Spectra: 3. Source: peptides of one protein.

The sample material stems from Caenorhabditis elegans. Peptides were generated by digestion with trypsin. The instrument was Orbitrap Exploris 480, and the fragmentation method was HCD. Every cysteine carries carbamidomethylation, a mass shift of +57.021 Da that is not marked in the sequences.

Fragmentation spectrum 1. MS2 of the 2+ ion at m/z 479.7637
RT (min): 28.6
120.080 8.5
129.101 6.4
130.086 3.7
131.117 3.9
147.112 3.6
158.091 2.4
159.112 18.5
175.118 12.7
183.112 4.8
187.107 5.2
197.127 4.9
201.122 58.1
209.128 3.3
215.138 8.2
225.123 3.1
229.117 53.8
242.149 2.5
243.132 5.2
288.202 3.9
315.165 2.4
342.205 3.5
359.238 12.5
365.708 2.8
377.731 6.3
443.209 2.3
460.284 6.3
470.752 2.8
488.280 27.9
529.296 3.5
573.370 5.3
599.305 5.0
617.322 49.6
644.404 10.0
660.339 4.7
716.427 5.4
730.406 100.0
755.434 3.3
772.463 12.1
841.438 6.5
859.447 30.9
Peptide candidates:
  VEIEEAIR 0.99
Annotated peaks: 158.091 is y1-NH3 | 175.118 is y1 | 201.122 is a2 | 215.138 is internal EI-CO | 225.123 is internal EI-H2O | 229.117 is b2 | 243.132 is internal EI | 288.202 is y2 | 359.238 is y3 | 365.708 is y6 2+ | 443.209 is internal IEEA | 470.752 is precursor-H2O 2+ | 488.280 is y4 | 617.322 is y5 | 730.406 is y6 | 841.438 is y7-H2O | 859.447 is y7

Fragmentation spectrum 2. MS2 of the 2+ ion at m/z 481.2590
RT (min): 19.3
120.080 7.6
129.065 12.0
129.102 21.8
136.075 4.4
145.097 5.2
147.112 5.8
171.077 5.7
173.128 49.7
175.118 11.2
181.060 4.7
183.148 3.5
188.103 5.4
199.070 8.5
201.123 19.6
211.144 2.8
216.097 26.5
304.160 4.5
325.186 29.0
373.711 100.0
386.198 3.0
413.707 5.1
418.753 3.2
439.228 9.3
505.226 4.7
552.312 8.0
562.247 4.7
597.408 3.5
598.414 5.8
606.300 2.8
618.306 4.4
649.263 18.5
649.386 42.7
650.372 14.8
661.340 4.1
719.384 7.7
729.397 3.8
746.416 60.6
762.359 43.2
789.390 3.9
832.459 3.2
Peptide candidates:
  TNPPIYTR 0.98
Annotated peaks: 136.075 is Y immonium | 175.118 is y1 | 183.148 is internal PI-CO | 188.103 is a2 | 199.070 is b2-NH3 | 211.144 is internal PI | 216.097 is b2 | 325.186 is y5 2+ | 373.711 is y6 2+ | 439.228 is y3 | 552.312 is y4 | 746.416 is y6

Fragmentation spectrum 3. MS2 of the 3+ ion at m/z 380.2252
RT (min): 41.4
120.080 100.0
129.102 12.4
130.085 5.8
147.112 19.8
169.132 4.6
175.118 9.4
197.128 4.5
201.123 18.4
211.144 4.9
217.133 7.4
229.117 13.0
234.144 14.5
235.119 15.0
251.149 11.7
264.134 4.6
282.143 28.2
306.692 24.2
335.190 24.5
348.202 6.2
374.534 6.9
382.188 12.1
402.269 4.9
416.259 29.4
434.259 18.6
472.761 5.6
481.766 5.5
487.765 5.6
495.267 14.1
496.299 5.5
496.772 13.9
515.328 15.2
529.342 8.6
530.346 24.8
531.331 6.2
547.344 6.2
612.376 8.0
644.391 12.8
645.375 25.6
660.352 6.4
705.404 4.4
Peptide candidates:
  FPHLPLVTSK 0.99
Annotated peaks: 120.080 is F immonium | 129.102 is y1-H2O | 130.085 is y1-NH3 | 147.112 is y1 | 201.123 is internal VT | 211.144 is internal LP | 217.133 is a2 | 234.144 is y2 | 235.119 is internal PH | 251.149 is internal HL | 335.190 is y3 | 348.202 is internal PHL | 382.188 is b3 | 434.259 is y4 | 495.267 is b4 | 496.299 is y9 2+ | 547.344 is y5 | 644.391 is y6 | 705.404 is b6

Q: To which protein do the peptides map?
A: Nuclear RNAi defective-3 protein (nrde-3, Q21691).

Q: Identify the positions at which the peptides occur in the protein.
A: TNPPIYTR (236-243), FPHLPLVTSK (474-483), VEIEEAIR (662-669).

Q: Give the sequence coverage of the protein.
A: Out of 1057 residues, 26; that is 2%.